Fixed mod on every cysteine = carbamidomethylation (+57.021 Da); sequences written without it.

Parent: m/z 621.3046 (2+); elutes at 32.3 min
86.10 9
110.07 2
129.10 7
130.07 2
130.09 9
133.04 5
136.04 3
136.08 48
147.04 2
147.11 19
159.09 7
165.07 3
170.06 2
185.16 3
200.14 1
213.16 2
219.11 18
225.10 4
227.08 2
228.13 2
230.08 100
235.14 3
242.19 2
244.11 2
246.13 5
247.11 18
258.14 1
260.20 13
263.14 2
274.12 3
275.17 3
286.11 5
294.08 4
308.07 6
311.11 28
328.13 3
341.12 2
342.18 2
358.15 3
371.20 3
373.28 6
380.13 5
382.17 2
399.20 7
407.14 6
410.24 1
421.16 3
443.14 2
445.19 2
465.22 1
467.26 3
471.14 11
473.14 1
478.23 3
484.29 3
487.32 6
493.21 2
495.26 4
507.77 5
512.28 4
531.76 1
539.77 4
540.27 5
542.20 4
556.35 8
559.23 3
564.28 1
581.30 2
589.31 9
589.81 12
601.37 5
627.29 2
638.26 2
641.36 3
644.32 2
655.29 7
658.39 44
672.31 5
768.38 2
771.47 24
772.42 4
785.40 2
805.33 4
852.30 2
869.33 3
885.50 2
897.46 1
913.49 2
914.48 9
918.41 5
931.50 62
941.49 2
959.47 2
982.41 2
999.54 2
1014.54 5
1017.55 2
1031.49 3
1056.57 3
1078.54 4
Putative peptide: YM(+15.99)CLGNNLLK
P(correct): 99%
Mods: oxidation on M2; Mass error: +0.2 ppm; Matched intensity: 62%; Bonds covered: 9 of 9; Order taken from the database: none
Peaks accounted for: immonium L/I (86.10), y1-18 (129.10), y1-17 (130.09), immonium C(cam) (133.04), immonium Y (136.08), y1 (147.11), internal NL-28 (200.14), internal NL (228.13), y2-18 (242.19), internal CL-28 (246.13), b2-64 (247.11), y2 (260.20), internal CL (274.12), internal GNN (286.11), internal M(+15.99)C (308.07), b2 (311.11), internal NNL (342.18), y3 (373.28), internal LGNN (399.20), b3-64 (407.14), internal M(+15.99)CL (421.16), a3 (443.14), internal CLGN (445.19), b3 (471.14), y4 (487.32), y9-64^2+ (507.77), y9^2+ (539.77), y9^2+ iso1 (540.27), parent-64^2+ (589.31), parent-64^2+ iso1 (589.81), y5 (601.37), y6-17 (641.36), y6 (658.39), y7 (771.47), b7-64 (805.33), b7-17 (852.30), b7 (869.33), y8-17 (914.48), b8-64 (918.41), y8 (931.50), b8 (982.41), y9-64 (1014.54), b9-64 (1031.49), y9 (1078.54)
Likely also present: WGNLSEPAIQK (2+, m/z 621.83): b2 (244.11), y2 (275.17), b3 (358.15), y5 (556.35), y7 (772.42), y8 (885.50), y9 (999.54), y10 (1056.57)

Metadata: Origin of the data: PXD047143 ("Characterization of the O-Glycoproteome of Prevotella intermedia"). Organism: Prevotella intermedia ATCC 25611 = DSM 20706. Sample conditions: strain: ATCC 25611. Proteolysis was carried out with trypsin. Acquisition instrument: Orbitrap Fusion Lumos.